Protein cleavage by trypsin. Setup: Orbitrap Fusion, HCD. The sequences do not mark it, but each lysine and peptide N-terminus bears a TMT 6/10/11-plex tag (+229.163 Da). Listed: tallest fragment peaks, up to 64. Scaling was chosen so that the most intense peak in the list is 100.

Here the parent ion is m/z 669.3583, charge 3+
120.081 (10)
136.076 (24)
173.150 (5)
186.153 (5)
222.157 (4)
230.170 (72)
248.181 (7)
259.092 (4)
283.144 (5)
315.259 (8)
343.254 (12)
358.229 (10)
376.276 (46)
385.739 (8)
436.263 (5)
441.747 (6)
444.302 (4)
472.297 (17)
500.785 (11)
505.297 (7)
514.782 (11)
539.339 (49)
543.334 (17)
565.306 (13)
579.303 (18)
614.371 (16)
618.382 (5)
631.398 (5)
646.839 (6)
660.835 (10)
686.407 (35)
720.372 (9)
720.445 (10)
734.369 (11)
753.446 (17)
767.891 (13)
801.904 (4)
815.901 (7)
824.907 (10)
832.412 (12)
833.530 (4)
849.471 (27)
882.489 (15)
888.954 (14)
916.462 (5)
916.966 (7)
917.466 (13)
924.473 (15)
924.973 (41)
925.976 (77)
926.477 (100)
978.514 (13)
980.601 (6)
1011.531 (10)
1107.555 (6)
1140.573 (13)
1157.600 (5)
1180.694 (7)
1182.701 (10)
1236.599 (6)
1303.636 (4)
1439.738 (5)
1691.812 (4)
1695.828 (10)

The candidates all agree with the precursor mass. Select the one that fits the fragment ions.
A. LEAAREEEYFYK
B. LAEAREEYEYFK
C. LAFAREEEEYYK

Select A (LEAAREEEYFYK). Ion matches (b and y): 20 for A, 13 for B and 6 for C.

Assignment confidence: 99%
Ions assigned: {"376.276": "y1", "539.339": "y2", "686.407": "y3", "849.471": "y4", "978.514": "y5", "1107.555": "y6", "1236.599": "y7", "767.891": "y10²⁺", "832.412": "y11²⁺", "343.254": "b1", "472.297": "b2", "543.334": "b3", "614.371": "b4", "385.739": "b5²⁺", "514.782": "b7²⁺", "1157.600": "b8", "579.303": "b8²⁺", "660.835": "b9²⁺", "734.369": "b10²⁺", "815.901": "b11²⁺", "753.446": "b5-NH3", "882.489": "b6-NH3", "441.747": "b6-NH3²⁺", "1011.531": "b7-NH3", "1140.573": "b8-NH3", "1303.636": "b9-NH3", "315.259": "a1", "444.302": "a2", "259.092": "int. EE", "120.081": "imm F", "136.076": "imm Y", "230.170": "whole tag"}